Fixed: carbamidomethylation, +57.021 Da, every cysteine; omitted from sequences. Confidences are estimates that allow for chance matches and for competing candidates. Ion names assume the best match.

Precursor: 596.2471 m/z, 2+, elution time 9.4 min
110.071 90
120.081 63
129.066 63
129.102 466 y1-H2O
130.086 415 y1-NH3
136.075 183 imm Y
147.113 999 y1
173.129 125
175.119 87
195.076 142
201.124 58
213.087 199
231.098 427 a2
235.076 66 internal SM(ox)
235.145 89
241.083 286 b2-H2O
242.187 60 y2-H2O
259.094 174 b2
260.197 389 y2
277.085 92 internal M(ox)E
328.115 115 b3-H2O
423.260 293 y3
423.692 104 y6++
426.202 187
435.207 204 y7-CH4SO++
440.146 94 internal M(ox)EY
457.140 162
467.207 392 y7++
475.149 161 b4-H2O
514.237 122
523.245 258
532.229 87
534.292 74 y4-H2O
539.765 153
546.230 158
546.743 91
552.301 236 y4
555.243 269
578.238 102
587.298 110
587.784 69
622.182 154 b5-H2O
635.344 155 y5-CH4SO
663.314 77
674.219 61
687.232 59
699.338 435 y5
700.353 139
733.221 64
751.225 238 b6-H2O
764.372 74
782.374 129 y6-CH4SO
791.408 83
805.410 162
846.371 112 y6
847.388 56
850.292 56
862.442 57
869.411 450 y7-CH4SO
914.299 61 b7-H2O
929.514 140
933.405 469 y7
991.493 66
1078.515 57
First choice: EESM(ox)M(ox)EYLK - 0.99
Molecular formula: C49H78N10O20S2
Theoretical neutral mass: 1190.4835 Da
Error: -3.3 ppm
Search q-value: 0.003
Order taken from the database: none

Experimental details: The material is from Scophthalmus maximus. Sample details: material: liver lipid droplets; time: 48 hours post-injection; treatment: PBS injection (control). Enzymatic digestion was performed using trypsin. Spectra were acquired by HCD fragmentation; the instrument was Q Exactive HF.